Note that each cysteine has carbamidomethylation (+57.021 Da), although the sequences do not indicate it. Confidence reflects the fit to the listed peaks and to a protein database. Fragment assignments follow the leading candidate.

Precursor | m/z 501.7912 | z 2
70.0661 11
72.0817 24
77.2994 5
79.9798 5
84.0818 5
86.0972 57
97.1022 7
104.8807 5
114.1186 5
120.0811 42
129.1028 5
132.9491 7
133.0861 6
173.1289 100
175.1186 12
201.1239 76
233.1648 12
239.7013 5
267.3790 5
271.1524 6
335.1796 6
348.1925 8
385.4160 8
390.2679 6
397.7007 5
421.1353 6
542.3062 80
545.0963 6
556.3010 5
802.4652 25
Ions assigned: -
Hits: none found

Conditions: The protein sample was treated with trypsin for digestion. Which instrument? Q Exactive Plus. Note that fragments of known charge are reported as if singly charged.